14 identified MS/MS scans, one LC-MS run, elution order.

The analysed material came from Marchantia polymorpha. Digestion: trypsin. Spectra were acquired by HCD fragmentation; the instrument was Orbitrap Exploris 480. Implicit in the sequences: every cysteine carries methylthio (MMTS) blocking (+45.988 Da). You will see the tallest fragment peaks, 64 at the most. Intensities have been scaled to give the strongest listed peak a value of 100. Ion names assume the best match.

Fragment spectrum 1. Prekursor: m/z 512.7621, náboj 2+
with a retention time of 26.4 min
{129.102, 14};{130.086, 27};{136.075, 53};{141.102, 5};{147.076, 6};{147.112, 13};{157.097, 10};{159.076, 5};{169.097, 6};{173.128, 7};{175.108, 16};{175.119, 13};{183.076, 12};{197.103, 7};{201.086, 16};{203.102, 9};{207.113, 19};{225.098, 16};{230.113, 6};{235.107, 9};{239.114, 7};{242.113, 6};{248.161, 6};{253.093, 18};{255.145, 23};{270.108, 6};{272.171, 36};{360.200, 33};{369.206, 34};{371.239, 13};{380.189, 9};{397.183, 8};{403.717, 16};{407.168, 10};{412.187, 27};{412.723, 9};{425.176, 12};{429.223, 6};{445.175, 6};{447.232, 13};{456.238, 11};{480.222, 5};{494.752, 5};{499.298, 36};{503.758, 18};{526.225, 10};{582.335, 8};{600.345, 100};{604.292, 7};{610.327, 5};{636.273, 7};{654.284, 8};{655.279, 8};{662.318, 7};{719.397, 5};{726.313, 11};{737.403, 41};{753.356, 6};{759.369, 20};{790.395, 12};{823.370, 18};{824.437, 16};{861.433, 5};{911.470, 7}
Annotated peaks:
* 175.119 = y1
* 272.171 = y2
* 371.239 = y3
* 499.298 = y4
* 600.345 = y5
* 737.403 = y6
* 369.206 = y6²⁺
* 824.437 = y7
* 412.723 = y7²⁺
* 911.470 = y8
* 456.238 = y8²⁺
* 201.086 = b2
* 425.176 = b4
* 526.225 = b5
* 654.284 = b6
* 753.356 = b7
* 255.145 = y2-NH3
* 582.335 = y5-H2O
* 719.397 = y6-H2O
* 360.200 = y6-H2O²⁺
* 403.717 = y7-H2O²⁺
* 447.232 = y8-H2O²⁺
* 183.076 = b2-H2O
* 270.108 = b3-H2O
* 407.168 = b4-H2O
* 636.273 = b6-H2O
* 397.183 = a4
* 503.758 = parent-H2O²⁺
* 197.103 = internal-SH-CO
* 225.098 = internal-SH
* 230.113 = internal-TQ
* 239.114 = internal-HT
Candidate: [+42.0106]-ASSHTQVPR (prob. 99%)
Theoretical neutral mass: 1023.5098 Da | Cleavages seen: 8 of 8 | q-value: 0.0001 | Order not shown by the fragments: none

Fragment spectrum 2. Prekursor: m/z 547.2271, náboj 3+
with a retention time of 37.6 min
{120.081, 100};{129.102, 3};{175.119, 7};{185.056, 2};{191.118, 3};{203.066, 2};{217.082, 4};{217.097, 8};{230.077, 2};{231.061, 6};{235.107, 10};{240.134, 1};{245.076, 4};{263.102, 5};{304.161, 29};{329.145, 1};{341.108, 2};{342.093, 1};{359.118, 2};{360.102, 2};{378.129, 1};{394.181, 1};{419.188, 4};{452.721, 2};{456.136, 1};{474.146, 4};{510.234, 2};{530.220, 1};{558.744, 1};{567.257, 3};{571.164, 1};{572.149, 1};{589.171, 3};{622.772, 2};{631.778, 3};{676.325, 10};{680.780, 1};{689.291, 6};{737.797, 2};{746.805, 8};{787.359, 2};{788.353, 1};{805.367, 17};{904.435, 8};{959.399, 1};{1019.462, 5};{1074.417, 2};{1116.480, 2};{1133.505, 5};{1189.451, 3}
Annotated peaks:
* 175.119 = y1
* 304.161 = y2
* 419.188 = y3
* 676.325 = y5
* 805.367 = y6
* 904.435 = y7
* 452.721 = y7²⁺
* 1019.462 = y8
* 510.234 = y8²⁺
* 1133.505 = y9
* 567.257 = y9²⁺
* 631.778 = y10²⁺
* 689.291 = y11²⁺
* 746.805 = y12²⁺
* 263.102 = b2
* 378.129 = b3
* 530.220 = y4-H2O
* 787.359 = y6-H2O
* 394.181 = y6-H2O²⁺
* 1116.480 = y9-NH3
* 558.744 = y9-NH3²⁺
* 622.772 = y10-H2O²⁺
* 680.780 = y11-NH3²⁺
* 737.797 = y12-H2O²⁺
* 235.107 = a2
* 203.066 = internal-DD-CO
* 217.082 = internal-DE-CO
* 230.077 = internal-ND
* 231.061 = internal-DD
* 245.076 = internal-DE
* 329.145 = internal-NDV
* 341.108 = internal-DEN-H2O
* 342.093 = internal-DDE-H2O
* 359.118 = internal-DEN
* 360.102 = internal-DDE
* 474.146 = internal-DDEN
* 120.081 = Imm-F
Candidate: FDDENDVEKEDER (prob. 99%)
Theoretical neutral mass: 1638.6645 Da | Cleavages seen: 11 of 12 | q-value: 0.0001 | Order not shown by the fragments: K9-E10

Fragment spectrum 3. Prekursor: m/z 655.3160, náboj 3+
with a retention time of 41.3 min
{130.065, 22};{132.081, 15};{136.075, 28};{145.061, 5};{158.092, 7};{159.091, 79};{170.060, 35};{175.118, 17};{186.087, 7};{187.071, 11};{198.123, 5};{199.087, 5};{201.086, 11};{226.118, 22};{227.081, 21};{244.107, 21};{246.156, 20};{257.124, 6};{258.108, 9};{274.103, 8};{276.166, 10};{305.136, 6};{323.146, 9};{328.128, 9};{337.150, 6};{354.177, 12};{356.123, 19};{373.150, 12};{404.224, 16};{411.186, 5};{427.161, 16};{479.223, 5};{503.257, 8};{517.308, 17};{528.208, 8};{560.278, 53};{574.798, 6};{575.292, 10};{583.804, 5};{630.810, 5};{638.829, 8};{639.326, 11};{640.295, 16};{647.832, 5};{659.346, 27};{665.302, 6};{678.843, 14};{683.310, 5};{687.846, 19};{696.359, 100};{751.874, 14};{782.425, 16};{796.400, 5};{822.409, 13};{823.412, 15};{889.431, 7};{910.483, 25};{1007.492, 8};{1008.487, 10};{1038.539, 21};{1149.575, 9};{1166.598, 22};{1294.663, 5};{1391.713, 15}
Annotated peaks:
* 175.118 = y1
* 276.166 = y2
* 404.224 = y3
* 517.308 = y4
* 782.425 = y6
* 910.483 = y7
* 1038.539 = y8
* 1166.598 = y9
* 583.804 = y9²⁺
* 1294.663 = y10
* 647.832 = y10²⁺
* 1391.713 = y11
* 696.359 = y11²⁺
* 796.400 = y13²⁺
* 889.431 = y15²⁺
* 244.107 = b2
* 373.150 = b3
* 158.092 = y1-NH3
* 1149.575 = y9-NH3
* 574.798 = y9-H2O²⁺
* 575.292 = y9-NH3²⁺
* 638.829 = y10-H2O²⁺
* 639.326 = y10-NH3²⁺
* 687.846 = y11-NH3²⁺
* 751.874 = y12-H2O²⁺
* 187.071 = internal-GE
* 198.123 = internal-PQ-CO
* 201.086 = internal-EA
* 226.118 = internal-PQ
* 257.124 = internal-QQ
* 258.108 = internal-GEA
* 354.177 = internal-PQQ
* 159.091 = Imm-W
Candidate: WGEAEPQQQQQHLQTR (prob. 99%)
Theoretical neutral mass: 1962.9296 Da | Cleavages seen: 13 of 15 | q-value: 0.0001 | Order not shown by the fragments: A4-E5, Q11-H12

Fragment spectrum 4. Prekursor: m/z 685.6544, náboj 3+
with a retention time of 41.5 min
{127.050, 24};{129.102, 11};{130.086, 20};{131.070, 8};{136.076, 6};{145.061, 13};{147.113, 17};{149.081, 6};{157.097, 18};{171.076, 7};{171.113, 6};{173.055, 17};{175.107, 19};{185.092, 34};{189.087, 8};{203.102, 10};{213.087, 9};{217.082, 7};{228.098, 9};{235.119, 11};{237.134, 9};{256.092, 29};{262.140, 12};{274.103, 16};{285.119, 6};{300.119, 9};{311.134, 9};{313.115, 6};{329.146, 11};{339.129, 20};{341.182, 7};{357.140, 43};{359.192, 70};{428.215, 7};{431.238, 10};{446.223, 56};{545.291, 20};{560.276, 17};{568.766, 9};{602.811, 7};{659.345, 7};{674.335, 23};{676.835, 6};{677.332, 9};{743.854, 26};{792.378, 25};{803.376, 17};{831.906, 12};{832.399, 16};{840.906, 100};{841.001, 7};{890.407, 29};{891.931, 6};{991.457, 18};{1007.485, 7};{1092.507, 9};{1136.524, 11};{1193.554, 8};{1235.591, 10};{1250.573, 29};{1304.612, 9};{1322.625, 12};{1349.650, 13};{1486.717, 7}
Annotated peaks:
* 147.113 = y1
* 262.140 = y2
* 359.192 = y3
* 446.223 = y4
* 545.291 = y5
* 674.335 = y6
* 803.376 = y7
* 890.407 = y8
* 991.457 = y9
* 1092.507 = y10
* 1193.554 = y11
* 1250.573 = y12
* 1349.650 = y13
* 743.854 = y14²⁺
* 792.378 = y15²⁺
* 840.906 = y16²⁺
* 173.055 = b2
* 274.103 = b3
* 129.102 = y1-H2O
* 130.086 = y1-NH3
* 341.182 = y3-H2O
* 428.215 = y4-H2O
* 831.906 = y16-H2O²⁺
* 832.399 = y16-NH3²⁺
* 256.092 = b3-H2O
* 357.140 = b4-H2O
* 145.061 = a2
* 157.097 = internal-VG
* 171.076 = internal-TS-H2O
* 175.107 = internal-TT-CO
* 185.092 = internal-SP
* 189.087 = internal-TS
* 203.102 = internal-TT
* 213.087 = internal-PD
* 217.082 = internal-DT
* 235.119 = internal-PH
* 237.134 = internal-HV
* 300.119 = internal-SPD
* 431.238 = internal-PPHV
Candidate: GDTTPPHVGTTTSEEVSPDK (prob. 99%)
Theoretical neutral mass: 2053.9440 Da | Cleavages seen: 18 of 19 | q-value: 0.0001 | Order not shown by the fragments: G1-D2

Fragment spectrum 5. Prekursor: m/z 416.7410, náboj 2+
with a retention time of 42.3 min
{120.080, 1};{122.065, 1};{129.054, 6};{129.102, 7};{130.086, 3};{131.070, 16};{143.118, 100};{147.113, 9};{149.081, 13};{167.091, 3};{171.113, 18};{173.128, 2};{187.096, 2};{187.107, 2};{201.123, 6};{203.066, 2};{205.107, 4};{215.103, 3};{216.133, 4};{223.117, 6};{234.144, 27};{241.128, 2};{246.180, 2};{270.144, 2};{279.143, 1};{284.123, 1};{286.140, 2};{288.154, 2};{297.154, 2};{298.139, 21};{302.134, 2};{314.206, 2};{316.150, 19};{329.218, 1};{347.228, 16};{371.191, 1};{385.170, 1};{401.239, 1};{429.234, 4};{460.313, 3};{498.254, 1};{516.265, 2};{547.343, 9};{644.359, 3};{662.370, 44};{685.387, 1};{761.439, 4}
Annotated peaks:
* 147.113 = y1
* 234.144 = y2
* 347.228 = y3
* 460.313 = y4
* 547.343 = y5
* 662.370 = y6
* 761.439 = y7
* 171.113 = b2
* 286.140 = b3
* 129.102 = y1-H2O
* 130.086 = y1-NH3
* 216.133 = y2-H2O
* 329.218 = y3-H2O
* 644.359 = y6-H2O
* 143.118 = a2
* 173.128 = internal-SI-CO
* 187.107 = internal-VD-CO
* 201.123 = internal-SI
* 203.066 = internal-DS
* 215.103 = internal-VD
* 284.123 = internal-VDS-H2O
* 298.139 = internal-DSI-H2O
* 302.134 = internal-VDS
* 314.206 = internal-SII
* 316.150 = internal-DSI
* 401.239 = internal-SIIS
* 429.234 = internal-DSII
Candidate: AVDSIISK (prob. 99%)
Theoretical neutral mass: 831.4702 Da | Cleavages seen: 7 of 7 | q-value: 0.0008 | Order not shown by the fragments: none

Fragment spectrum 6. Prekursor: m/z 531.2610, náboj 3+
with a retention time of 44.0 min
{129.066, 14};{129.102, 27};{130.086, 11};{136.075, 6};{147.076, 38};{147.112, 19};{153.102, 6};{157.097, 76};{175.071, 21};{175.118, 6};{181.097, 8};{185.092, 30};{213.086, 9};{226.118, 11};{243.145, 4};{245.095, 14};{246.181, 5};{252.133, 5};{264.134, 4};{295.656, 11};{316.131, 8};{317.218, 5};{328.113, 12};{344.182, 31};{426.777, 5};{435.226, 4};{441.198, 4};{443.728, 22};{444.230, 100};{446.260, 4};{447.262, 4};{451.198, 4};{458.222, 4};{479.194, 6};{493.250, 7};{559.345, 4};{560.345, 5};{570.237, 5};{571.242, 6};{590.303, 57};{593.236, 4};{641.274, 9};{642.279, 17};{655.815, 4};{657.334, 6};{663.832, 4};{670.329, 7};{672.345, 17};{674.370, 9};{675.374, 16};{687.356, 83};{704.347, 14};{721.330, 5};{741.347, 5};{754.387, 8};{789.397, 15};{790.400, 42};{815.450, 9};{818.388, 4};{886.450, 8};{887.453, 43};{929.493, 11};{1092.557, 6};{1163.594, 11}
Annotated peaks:
* 175.118 = y1
* 493.250 = y4
* 590.303 = y5
* 295.656 = y5²⁺
* 687.356 = y6
* 344.182 = y6²⁺
* 815.450 = y7
* 929.493 = y8
* 1092.557 = y9
* 1163.594 = y10
* 655.815 = y11²⁺
* 704.347 = y12²⁺
* 185.092 = b2
* 670.329 = y6-NH3
* 672.345 = y12-CH4SO²⁺
* 264.134 = b3-H2O
* 157.097 = a2
* 252.133 = internal-PPG
* 316.131 = internal-PM[+15.9949]A
* 479.194 = internal-PM[+15.9949]AY
* 593.236 = internal-PM[+15.9949]AYN
* 721.330 = internal-PM[+15.9949]AYNK
* 136.075 = Imm-Y
Candidate: SPPM[+15.9949]AYNKPPGFNR (prob. 99%)
Theoretical neutral mass: 1590.7613 Da | Cleavages seen: 10 of 13 | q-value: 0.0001 | Order not shown by the fragments: S1-P2, G11-N13

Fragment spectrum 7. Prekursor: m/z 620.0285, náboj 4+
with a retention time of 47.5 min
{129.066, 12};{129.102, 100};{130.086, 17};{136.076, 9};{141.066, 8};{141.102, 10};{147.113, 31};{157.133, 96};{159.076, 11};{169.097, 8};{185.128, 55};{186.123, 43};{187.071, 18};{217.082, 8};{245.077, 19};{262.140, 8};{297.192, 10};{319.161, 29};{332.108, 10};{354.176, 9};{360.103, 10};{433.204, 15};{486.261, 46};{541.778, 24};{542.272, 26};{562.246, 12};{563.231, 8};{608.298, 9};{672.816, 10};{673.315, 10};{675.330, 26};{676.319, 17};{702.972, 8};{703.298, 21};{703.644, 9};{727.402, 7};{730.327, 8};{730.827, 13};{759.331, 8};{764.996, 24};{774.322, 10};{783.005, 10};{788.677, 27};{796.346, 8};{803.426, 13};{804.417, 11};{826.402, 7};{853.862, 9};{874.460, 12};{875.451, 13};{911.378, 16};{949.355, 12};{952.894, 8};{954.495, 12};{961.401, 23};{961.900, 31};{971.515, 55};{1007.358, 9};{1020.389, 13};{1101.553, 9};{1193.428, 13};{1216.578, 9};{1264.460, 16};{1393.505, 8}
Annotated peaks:
* 147.113 = y1
* 262.140 = y2
* 319.161 = y3
* 433.204 = y4
* 562.246 = y5
* 675.330 = y6
* 803.426 = y7
* 874.460 = y8
* 971.515 = y9
* 486.261 = y9²⁺
* 608.298 = y11²⁺
* 672.816 = y12²⁺
* 730.327 = y13²⁺
* 961.401 = y17²⁺
* 702.972 = y19³⁺
* 764.996 = y21³⁺
* 788.677 = y22³⁺
* 185.128 = b2
* 129.102 = y1-H2O
* 130.086 = y1-NH3
* 954.495 = y9-NH3
* 541.778 = y10-H2O²⁺
* 542.272 = y10-NH3²⁺
* 952.894 = y17-NH3²⁺
* 157.133 = a2
* 129.066 = internal-AG
* 141.102 = internal-PA-CO
* 159.076 = internal-GE-CO
* 169.097 = internal-PA
* 186.123 = internal-GK
* 187.071 = internal-GE
* 217.082 = internal-TD
* 245.077 = internal-DE
* 297.192 = internal-PAK
* 332.108 = internal-TDD
* 360.103 = internal-DED
* 673.315 = y12²⁺ M+1
* 730.827 = y13²⁺ M+1
* 961.900 = y17²⁺ M+1
Candidate: IAGEGKTDDMDEDEPAKLENGDK (prob. 99%)
Theoretical neutral mass: 2476.0911 Da | Cleavages seen: 16 of 22 | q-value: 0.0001 | Order not shown by the fragments: G3-E4, G5-K6, T7-M10, D13-E14

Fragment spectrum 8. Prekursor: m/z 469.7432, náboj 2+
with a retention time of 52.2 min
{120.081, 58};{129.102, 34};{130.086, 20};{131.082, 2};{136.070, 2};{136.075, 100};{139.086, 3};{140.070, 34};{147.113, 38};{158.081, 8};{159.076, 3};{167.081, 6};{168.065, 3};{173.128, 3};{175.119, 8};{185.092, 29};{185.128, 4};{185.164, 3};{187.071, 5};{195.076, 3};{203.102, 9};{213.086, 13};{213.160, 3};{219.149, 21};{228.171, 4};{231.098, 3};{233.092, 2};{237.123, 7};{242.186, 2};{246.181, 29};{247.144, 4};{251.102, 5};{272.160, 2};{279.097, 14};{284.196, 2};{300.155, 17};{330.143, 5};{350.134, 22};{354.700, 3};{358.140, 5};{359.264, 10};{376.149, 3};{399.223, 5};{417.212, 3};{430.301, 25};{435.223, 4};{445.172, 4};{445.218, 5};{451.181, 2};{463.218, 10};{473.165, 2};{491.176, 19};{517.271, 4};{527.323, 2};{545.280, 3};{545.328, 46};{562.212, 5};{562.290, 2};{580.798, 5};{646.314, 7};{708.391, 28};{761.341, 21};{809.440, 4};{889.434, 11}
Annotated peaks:
* 147.113 = y1
* 246.181 = y2
* 359.264 = y3
* 430.301 = y4
* 545.328 = y5
* 708.391 = y6
* 354.700 = y6²⁺
* 809.440 = y7
* 231.098 = b2
* 129.102 = y1-H2O
* 130.086 = y1-NH3
* 228.171 = y2-H2O
* 527.323 = y5-H2O
* 213.086 = b2-H2O
* 376.149 = b3-H2O
* 491.176 = b4-H2O
* 562.212 = b5-H2O
* 203.102 = a2
* 159.076 = internal-DA-CO
* 185.128 = internal-AL
* 185.164 = internal-LV-CO
* 187.071 = internal-DA
* 213.160 = internal-LV
* 251.102 = internal-YD-CO
* 279.097 = internal-YD
* 284.196 = internal-ALV
* 300.155 = internal-DAL
* 350.134 = internal-YDA
* 399.223 = internal-DALV
* 451.181 = internal-TYDA
* 463.218 = internal-YDAL
* 136.075 = Imm-Y
Candidate: ETYDALVK (prob. 99%)
Theoretical neutral mass: 937.4757 Da | Cleavages seen: 7 of 7 | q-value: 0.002 | Order not shown by the fragments: none
Probable second peptide in the scan: FVASLKDENIDR, 3+, precursor 469.58. Ions: y1 175.119, b2 247.144, y4 517.271, y5 646.314, y6 761.341, y7 889.434

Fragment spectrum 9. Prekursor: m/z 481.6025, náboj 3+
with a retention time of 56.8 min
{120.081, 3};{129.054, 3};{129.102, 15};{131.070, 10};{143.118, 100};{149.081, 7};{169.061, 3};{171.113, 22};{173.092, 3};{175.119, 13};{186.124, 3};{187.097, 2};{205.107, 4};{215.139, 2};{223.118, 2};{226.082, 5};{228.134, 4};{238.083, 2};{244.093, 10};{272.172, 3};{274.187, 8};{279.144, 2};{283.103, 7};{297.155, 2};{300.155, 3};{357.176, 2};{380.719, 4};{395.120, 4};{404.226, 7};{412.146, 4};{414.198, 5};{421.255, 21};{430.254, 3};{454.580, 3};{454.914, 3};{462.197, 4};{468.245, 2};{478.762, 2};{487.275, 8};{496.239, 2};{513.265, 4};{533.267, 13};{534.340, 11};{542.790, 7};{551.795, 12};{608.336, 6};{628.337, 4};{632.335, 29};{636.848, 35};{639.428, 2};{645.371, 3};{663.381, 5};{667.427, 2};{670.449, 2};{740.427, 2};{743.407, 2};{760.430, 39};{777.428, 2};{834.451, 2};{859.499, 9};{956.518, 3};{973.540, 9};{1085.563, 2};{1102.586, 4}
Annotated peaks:
* 175.119 = y1
* 404.226 = y3
* 533.267 = y4
* 632.335 = y5
* 760.430 = y6
* 380.719 = y6²⁺
* 859.499 = y7
* 430.254 = y7²⁺
* 973.540 = y8
* 487.275 = y8²⁺
* 1102.586 = y9
* 551.795 = y9²⁺
* 608.336 = y10²⁺
* 636.848 = y11²⁺
* 171.113 = b2
* 228.134 = b3
* 743.407 = y6-NH3
* 956.518 = y8-NH3
* 478.762 = y8-NH3²⁺
* 1085.563 = y9-NH3
* 542.790 = y9-H2O²⁺
* 628.337 = y11-NH3²⁺
* 143.118 = a2
* 226.082 = internal-EN-H2O
* 244.093 = internal-EN
* 300.155 = internal-GLE
* 357.176 = internal-LEN
* 414.198 = internal-GLEN
Candidate: GLGLENVKVETQR (prob. 99%)
Theoretical neutral mass: 1441.7889 Da | Cleavages seen: 10 of 12 | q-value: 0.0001 | Order not shown by the fragments: G1-L2, T11-Q12
Probable second peptide in the scan: EGNELFVR, 2+, precursor 482.25. Ions: y2 274.187, y3 421.255, y4 534.340, y5 663.381, y6 777.428, y7 834.451

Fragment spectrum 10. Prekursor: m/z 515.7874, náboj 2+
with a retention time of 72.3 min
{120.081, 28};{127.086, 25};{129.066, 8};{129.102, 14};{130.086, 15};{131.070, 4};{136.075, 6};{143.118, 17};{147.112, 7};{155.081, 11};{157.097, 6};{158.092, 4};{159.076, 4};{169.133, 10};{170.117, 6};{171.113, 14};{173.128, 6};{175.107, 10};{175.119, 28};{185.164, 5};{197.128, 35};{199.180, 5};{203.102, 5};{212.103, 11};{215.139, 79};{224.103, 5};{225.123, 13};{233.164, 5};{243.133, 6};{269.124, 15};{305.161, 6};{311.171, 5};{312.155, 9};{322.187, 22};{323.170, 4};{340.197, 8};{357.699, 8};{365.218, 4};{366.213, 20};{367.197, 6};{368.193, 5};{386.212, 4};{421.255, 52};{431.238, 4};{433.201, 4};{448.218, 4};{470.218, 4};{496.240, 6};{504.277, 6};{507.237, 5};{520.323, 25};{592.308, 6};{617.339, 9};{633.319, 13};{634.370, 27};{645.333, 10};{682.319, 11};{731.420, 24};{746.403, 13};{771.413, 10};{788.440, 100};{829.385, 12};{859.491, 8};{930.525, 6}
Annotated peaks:
* 175.119 = y1
* 322.187 = y2
* 421.255 = y3
* 520.323 = y4
* 634.370 = y5
* 731.420 = y6
* 366.213 = y6²⁺
* 788.440 = y7
* 243.133 = b2
* 158.092 = y1-NH3
* 305.161 = y2-NH3
* 617.339 = y5-NH3
* 357.699 = y6-NH3²⁺
* 771.413 = y7-NH3
* 386.212 = y7-NH3²⁺
* 225.123 = b2-H2O
* 592.308 = b6-H2O
* 215.139 = a2
* 127.086 = internal-GP-CO
* 155.081 = internal-GP
* 212.103 = internal-PN
* 269.124 = internal-GPN
* 311.171 = internal-PNV
* 368.193 = internal-GPNV
* 120.081 = Imm-F
Candidate: EIGPNVVFR (prob. 99%)
Theoretical neutral mass: 1029.5607 Da | Cleavages seen: 7 of 8 | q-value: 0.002 | Order not shown by the fragments: E1-I2
Probable second peptide in the scan: VALLEESLR, 2+, precursor 515.30. Ions: b2 171.113, y4 504.277, y5 633.319, y6 746.403, y7 859.491, y8 930.525

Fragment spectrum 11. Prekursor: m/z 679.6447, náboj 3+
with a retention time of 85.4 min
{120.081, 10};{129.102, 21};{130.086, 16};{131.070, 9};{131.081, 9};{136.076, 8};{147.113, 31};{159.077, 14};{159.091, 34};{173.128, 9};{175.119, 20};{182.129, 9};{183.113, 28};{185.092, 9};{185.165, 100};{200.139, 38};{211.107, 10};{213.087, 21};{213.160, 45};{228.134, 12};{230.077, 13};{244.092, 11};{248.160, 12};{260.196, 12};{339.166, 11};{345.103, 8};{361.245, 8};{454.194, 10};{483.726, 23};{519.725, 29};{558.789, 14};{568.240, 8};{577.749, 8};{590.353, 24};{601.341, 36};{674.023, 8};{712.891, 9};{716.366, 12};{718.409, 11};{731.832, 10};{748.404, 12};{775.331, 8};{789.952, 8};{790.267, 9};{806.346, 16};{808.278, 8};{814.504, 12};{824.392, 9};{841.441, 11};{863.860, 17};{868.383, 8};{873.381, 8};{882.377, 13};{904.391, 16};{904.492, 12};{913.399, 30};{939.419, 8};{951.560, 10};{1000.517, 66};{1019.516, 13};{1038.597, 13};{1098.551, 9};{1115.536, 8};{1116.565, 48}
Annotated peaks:
* 147.113 = y1
* 248.160 = y2
* 361.245 = y3
* 590.353 = y5
* 718.409 = y6
* 904.492 = y7
* 1019.516 = y8
* 1116.565 = y9
* 558.789 = y9²⁺
* 159.077 = b2
* 808.278 = b8
* 129.102 = y1-H2O
* 130.086 = y1-NH3
* 1098.551 = y9-H2O
* 790.267 = b8-H2O
* 131.081 = a2
* 345.103 = internal-DND
* 159.091 = Imm-W
Candidate: GTDNDAM[+15.9949]SLPDWQTQLTK (prob. 99%)
Theoretical neutral mass: 2035.9157 Da | Cleavages seen: 10 of 17 | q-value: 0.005 | Order not shown by the fragments: G1-T2, D3-S8, T14-Q15

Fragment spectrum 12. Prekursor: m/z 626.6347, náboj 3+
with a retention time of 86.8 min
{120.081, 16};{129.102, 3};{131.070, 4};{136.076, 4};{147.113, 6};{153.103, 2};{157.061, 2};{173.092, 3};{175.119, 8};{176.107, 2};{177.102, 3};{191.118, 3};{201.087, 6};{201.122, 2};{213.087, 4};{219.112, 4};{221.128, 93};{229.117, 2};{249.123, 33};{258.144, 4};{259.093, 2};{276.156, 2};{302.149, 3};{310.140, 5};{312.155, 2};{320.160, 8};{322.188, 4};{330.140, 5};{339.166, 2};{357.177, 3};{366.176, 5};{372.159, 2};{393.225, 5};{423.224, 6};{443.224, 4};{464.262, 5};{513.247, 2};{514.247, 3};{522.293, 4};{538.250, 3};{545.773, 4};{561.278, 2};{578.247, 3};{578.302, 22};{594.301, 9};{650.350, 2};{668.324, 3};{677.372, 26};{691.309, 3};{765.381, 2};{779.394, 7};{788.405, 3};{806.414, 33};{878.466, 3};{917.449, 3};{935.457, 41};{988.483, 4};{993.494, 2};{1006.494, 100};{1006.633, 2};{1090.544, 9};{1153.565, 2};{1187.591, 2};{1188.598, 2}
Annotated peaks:
* 147.113 = y1
* 276.156 = y2
* 423.224 = y3
* 522.293 = y4
* 650.350 = y5
* 779.394 = y6
* 878.466 = y7
* 993.494 = y8
* 1090.544 = y9
* 545.773 = y9²⁺
* 1187.591 = y10
* 594.301 = y10²⁺
* 330.140 = b3
* 443.224 = b4
* 691.309 = b6
* 129.102 = y1-H2O
* 258.144 = y2-H2O
* 302.149 = a3
* 120.081 = Imm-F
* 1188.598 = y10 M+1
Candidate: SNQLM[+15.9949]TPPDVEQVFEK (prob. 99%)
Theoretical neutral mass: 1876.8877 Da | Cleavages seen: 12 of 15 | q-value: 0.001 | Order not shown by the fragments: S1-Q3, M5-T6

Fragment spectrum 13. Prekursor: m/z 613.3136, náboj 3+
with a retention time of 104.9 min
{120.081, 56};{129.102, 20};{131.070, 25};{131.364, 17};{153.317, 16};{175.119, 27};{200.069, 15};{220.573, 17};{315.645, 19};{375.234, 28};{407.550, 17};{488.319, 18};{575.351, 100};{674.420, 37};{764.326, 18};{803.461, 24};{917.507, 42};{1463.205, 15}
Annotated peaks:
* 175.119 = y1
* 375.234 = y3
* 488.319 = y4
* 575.351 = y5
* 674.420 = y6
* 803.461 = y7
* 917.507 = y8
* 120.081 = Imm-F
Candidate: SGQGTTEFINEVSLLSR (prob. 90%)
Theoretical neutral mass: 1836.9218 Da | Cleavages seen: 7 of 16 | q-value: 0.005 | Order not shown by the fragments: S1-I9, L15-S16

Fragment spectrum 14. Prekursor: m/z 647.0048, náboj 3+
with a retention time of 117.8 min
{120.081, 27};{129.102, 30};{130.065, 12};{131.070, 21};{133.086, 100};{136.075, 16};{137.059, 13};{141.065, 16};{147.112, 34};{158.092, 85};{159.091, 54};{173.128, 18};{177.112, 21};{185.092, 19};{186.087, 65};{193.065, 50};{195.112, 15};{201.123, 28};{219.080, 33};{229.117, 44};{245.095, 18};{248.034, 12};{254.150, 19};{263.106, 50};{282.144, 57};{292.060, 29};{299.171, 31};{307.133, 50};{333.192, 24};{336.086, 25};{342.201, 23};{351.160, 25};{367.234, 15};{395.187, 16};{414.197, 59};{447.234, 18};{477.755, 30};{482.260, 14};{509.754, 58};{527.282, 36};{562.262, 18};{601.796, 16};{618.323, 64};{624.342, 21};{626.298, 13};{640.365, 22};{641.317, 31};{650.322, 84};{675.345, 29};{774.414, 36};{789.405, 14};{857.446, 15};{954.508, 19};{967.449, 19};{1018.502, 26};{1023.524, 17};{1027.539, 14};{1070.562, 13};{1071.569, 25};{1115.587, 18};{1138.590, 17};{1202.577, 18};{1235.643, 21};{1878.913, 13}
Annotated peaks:
* 147.112 = y1
* 333.192 = y2
* 447.234 = y3
* 562.262 = y4
* 675.345 = y5
* 774.414 = y6
* 1018.502 = y8
* 509.754 = y8²⁺
* 1202.577 = y10
* 601.796 = y10²⁺
* 650.322 = y11²⁺
* 186.087 = b2
* 299.171 = b3
* 414.197 = b4
* 527.282 = b5
* 640.365 = b6
* 129.102 = y1-H2O
* 857.446 = y7-CH4SO
* 954.508 = y8-CH4SO
* 477.755 = y8-CH4SO²⁺
* 1138.590 = y10-CH4SO
* 1235.643 = y11-CH4SO
* 618.323 = y11-CH4SO²⁺
* 282.144 = b3-NH3
* 158.092 = a2
* 185.092 = internal-PS
* 195.112 = internal-PP
* 201.123 = internal-LD-CO
* 229.117 = internal-LD
* 245.095 = internal-PM[+15.9949]
* 342.201 = internal-LDL
* 159.091 = Imm-W
Candidate: NALDLLPPSPM[+15.9949]VLDNWK (prob. 99%)
Theoretical neutral mass: 1937.9921 Da | Cleavages seen: 13 of 16 | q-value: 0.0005 | Order not shown by the fragments: N1-A2, P8-S9, P10-M11